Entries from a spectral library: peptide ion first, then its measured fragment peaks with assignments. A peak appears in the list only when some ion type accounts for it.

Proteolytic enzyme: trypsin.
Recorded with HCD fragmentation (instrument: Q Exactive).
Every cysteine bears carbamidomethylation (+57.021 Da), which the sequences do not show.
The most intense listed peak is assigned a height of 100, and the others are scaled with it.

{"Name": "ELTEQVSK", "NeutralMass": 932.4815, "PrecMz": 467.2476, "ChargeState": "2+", "peak_mz": [101.071,102.055,129.102,130.086,147.113,200.140,203.103,213.088,215.139,216.134,225.124,228.134,231.097,234.145,240.098,243.135,258.109,315.166,326.171,333.213,337.180,346.185,359.156,443.265,444.246,458.227,461.272,572.301,590.315,673.353,691.363], "intensity": [14,29,60,22,40,22,20,9,98,15,20,57,25,73,9,10,11,8,21,32,7,7,33,13,31,11,38,22,47,7,100], "label": ["Imm-Q","a1","y1-H2O","y1-NH3","y1","QV-CO internal","TE-CO internal","TE-H2O internal","a2","y2-H2O","b2-H2O","QV internal","TE internal","y2","EQ-H2O internal","b2","EQ internal","QVS internal","b3-H2O","y3","y6-H2O++","y6++","TEQ internal","y4-H2O","y4-NH3","TEQV internal","y4","y5-H2O","y5","y6-H2O","y6"]}
Chance of being right: 99%

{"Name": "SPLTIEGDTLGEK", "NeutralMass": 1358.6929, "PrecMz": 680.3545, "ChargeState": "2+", "peak_mz": [129.102,130.086,147.113,157.097,183.149,185.092,187.145,211.143,215.139,280.166,298.176,312.192,333.178,381.213,399.223,446.262,547.311,662.333,719.358,830.384,848.401,961.489,1062.530,1175.604], "intensity": [26,10,23,57,22,78,12,18,14,18,36,19,35,51,28,13,39,15,66,22,86,69,100,41], "label": ["y1-H2O","y1-NH3","y1","a2","PL-CO internal","b2","LT-CO internal","PL internal","LT internal","b3-H2O","b3","PLT internal","y3","b4-H2O","b4","y4","y5","y6","y7","y8-H2O","y8","y9","y10","y11"]}
Chance of being right: 99%

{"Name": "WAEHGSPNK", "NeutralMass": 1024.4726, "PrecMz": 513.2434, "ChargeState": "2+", "peak_mz": [110.071,129.103,130.086,147.112,159.092,212.102,230.128,249.100,258.124,267.108,320.164,358.209,420.207,502.262,504.734,639.320,668.277,750.353,768.362,839.393,862.346,879.373], "intensity": [51,100,25,42,71,16,36,13,23,13,19,37,16,22,49,39,22,23,35,36,16,15], "label": ["Imm-H","y1-H2O","y1-NH3","y1","Imm-W","PN internal","a2","EH-H2O internal","b2","EH internal","y6++","y3","y8++","y5","parent-NH3++","y6","b6","y7-H2O","y7","y8","b8-NH3","b8"]}
Chance of being right: 99%

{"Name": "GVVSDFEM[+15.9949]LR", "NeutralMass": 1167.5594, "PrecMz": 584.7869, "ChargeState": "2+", "peak_mz": [120.081,129.102,157.097,159.113,175.119,187.108,256.166,302.135,435.240,564.279,647.348,711.347,762.380,826.377,849.409,895.392,913.408,948.479,1012.467], "intensity": [10,85,52,11,12,17,10,5,10,14,36,36,27,28,91,5,100,36,26], "label": ["Imm-F","a2","b2","VS-CO internal","y1","VS internal","b3","VSD internal","y3","y4","y5-CH4SO","y5","y6-CH4SO","y6","y7-CH4SO","y7-H2O","y7","y8-CH4SO","y8"]}
Chance of being right: 99%